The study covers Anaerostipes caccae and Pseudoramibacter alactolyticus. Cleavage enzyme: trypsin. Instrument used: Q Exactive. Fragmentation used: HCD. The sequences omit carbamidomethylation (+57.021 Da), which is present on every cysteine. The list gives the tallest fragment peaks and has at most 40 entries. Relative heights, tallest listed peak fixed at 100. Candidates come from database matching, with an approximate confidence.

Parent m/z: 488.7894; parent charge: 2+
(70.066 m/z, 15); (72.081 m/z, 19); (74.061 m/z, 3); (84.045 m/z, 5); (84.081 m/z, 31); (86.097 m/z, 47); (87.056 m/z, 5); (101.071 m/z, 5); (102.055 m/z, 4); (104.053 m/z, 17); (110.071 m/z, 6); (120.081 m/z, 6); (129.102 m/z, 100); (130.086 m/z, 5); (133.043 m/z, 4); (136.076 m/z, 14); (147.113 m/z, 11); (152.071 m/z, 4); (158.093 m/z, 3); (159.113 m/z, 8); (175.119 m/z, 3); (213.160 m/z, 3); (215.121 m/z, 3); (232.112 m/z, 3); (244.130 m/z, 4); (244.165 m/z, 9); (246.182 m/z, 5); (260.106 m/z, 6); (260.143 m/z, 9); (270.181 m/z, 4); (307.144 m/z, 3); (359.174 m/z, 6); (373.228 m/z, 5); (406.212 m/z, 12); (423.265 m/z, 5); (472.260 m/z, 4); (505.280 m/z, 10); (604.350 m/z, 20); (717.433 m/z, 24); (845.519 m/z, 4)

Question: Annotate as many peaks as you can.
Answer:
| m/z | ion |
|---|---|
| 147.113 | y_1 |
| 246.182 | y_2 |
| 406.212 | y_3 |
| 505.280 | y_4 |
| 604.350 | y_5 |
| 717.433 | y_6 |
| 423.265 | y_7 2+ |
| 260.143 | b_2 |
| 373.228 | b_3 |
| 129.102 | y_1-H2O |
| 130.086 | y_1-NH3 |
| 213.160 | int IV |
| 232.112 | int VC-CO |
| 260.106 | int VC |
| 359.174 | int VVC |
| 472.260 | int IVVC |
| 72.081 | imm. V |
| 84.081 | imm. K-NH3 |
| 86.097 | imm. L/I |
| 104.053 | imm. M |
| 133.043 | imm. C(cam) |

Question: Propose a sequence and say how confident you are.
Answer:
1. MKIVVCVK (confident)